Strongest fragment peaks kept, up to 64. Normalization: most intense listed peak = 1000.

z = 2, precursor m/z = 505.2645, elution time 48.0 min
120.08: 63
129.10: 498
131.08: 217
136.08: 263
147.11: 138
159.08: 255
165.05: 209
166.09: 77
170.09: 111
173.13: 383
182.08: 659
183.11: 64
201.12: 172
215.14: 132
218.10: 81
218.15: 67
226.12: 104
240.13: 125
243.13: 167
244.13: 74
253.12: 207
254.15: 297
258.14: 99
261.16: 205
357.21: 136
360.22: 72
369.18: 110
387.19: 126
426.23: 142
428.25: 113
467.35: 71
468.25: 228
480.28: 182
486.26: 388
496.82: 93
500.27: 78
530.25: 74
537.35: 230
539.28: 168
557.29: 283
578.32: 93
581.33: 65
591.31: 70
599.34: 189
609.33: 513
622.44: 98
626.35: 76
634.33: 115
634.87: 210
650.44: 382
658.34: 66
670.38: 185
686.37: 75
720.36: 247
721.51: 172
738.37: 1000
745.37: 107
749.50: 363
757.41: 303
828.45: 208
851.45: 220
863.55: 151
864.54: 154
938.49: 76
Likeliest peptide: ASIEEKVAY
Est. probability: 0.99
Runners-up: -
PTMs: none
Chemical formula: C45H72N10O16
Calculated monoisotopic mass: 1008.5128 Da
Matched intensity: 58%
Backbone bonds with an ion: 8 of 8
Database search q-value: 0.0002
Protein: Transmembrane and coiled-coil domain protein 3 (TMCC3, Q9ULS5)
Protein positions: 359-367
Precursor neutral mass: 1008.514 Da
Order taken from the database: none
Assigned peaks:
120.08: 63 = unknown
129.10: 498 = unknown
131.08: 217 = a2
136.08: 263 = immonium Y
147.11: 138 = unknown
159.08: 255 = b2
165.05: 209 = unknown
166.09: 77 = unknown
170.09: 111 = unknown
173.13: 383 = SI-CO internal
182.08: 659 = y1
183.11: 64 = SI-H2O internal
201.12: 172 = SI internal
215.14: 132 = IE-CO internal
218.10: 81 = unknown
218.15: 67 = unknown
226.12: 104 = unknown
240.13: 125 = EK-H2O internal
243.13: 167 = IE internal
244.13: 74 = unknown
253.12: 207 = y2
254.15: 297 = b3-H2O
258.14: 99 = EK internal
261.16: 205 = unknown
357.21: 136 = EKV internal
360.22: 72 = unknown
369.18: 110 = EEK-H2O internal
387.19: 126 = EEK internal
426.23: 142 = y7++
428.25: 113 = EKVA internal
467.35: 71 = unknown
468.25: 228 = unknown
480.28: 182 = y4
486.26: 388 = EEKV internal
496.82: 93 = unknown
500.27: 78 = IEEK internal
530.25: 74 = b5
537.35: 230 = unknown
539.28: 168 = unknown
557.29: 283 = unknown
578.32: 93 = unknown
581.33: 65 = unknown
591.31: 70 = y5-H2O
599.34: 189 = unknown
609.33: 513 = y5
622.44: 98 = unknown
626.35: 76 = unknown
634.33: 115 = unknown
634.87: 210 = unknown
650.44: 382 = unknown
658.34: 66 = b6
670.38: 185 = unknown
686.37: 75 = unknown
720.36: 247 = y6-H2O
721.51: 172 = unknown
738.37: 1000 = y6
745.37: 107 = unknown
749.50: 363 = unknown
757.41: 303 = b7
828.45: 208 = b8
851.45: 220 = y7
863.55: 151 = unknown
864.54: 154 = unknown
938.49: 76 = y8

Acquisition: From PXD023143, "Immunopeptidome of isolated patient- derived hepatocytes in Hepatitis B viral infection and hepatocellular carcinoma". Sampled organism(s): Homo sapiens. Sample conditions: extract: HLA-I bound peptides (immunoprecipitation). Sample preparation did not include digestion with a protease. For these measurements the instrument was Orbitrap Fusion Lumos and fragmentation was done by HCD.